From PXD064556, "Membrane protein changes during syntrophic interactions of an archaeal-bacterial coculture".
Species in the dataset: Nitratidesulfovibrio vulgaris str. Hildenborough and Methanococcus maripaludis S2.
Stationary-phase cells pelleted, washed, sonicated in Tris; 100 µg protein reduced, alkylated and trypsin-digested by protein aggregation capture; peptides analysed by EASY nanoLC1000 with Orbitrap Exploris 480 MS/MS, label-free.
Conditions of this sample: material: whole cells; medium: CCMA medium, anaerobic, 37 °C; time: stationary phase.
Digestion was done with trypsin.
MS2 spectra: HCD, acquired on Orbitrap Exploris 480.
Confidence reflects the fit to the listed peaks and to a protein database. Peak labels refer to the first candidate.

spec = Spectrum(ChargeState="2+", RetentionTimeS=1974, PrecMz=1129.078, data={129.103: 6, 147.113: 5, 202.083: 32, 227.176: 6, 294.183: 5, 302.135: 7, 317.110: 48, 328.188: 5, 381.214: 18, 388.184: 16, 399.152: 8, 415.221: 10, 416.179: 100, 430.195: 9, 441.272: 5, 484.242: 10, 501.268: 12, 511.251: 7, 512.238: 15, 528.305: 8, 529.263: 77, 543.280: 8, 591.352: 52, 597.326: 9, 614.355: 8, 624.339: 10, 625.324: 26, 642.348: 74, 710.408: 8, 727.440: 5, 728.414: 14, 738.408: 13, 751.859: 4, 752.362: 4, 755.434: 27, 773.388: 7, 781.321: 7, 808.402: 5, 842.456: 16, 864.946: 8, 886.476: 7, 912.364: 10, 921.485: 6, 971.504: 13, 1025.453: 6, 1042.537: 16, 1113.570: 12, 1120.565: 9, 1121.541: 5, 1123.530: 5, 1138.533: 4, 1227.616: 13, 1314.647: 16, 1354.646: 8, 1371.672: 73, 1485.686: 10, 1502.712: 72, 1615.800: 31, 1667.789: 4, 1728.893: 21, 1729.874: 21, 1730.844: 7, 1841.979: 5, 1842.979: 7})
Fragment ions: y1 +K at 147.113; y2 +F at 294.183; y3 +S at 381.214; y5 +PI at 591.352; y6 +H at 728.414; y7 +N at 842.456; y8 +E at 971.504; y9 +A at 1042.537; y10 +A at 1113.570; y11 +N at 1227.616; y12 +S at 1314.647; y13 +G at 1371.672; y14 +M at 1502.712; y14++ at 751.859; y15 +I at 1615.800; y15++ at 808.402; y16 +L at 1728.893; y16++ at 864.946; y17 +I at 1841.979; y17++ at 921.485; b2 +NS at 202.083; b3 +D at 317.110; b4 +V at 416.179; b5 +I at 529.263; b6 +L at 642.348; b7 +I at 755.434; b8 +M at 886.476; y1-H2O at 129.103; y6-H2O at 710.408; y13-NH3 at 1354.646; y14-NH3 at 1485.686; b4-NH3 at 399.152; b5-H2O at 511.251; b5-NH3 at 512.238; b6-H2O at 624.339; b6-NH3 at 625.324; b7-NH3 at 738.408; a4 at 388.184; a5 at 501.268; a6 at 614.355; a7 at 727.440; precursor-NH3++ at 1120.565; int IL at 227.176; int SDV at 302.135; int DVI at 328.188; int SDVI at 415.221; int DVIL at 441.272; y14++ isotope at 752.362; y17 isotope at 1842.979
Rank 1: NSDVILIMGSNAAENHPISFK
Reliability: 0.99
Runners-up: n/a
Mods: none
Chemical formula: C98H157N27O32S
Theoretical neutral mass: 2256.1209 Da
Matched intensity: 89%
Bond coverage: 18 of 20
From protein: Formate dehydrogenase, alpha subunit, selenocysteine-containing (fdnG-2, Q728X0)
Protein positions: 217-237
Species: Nitratidesulfovibrio vulgaris
Order taken from the database: N1-S2, P17-I18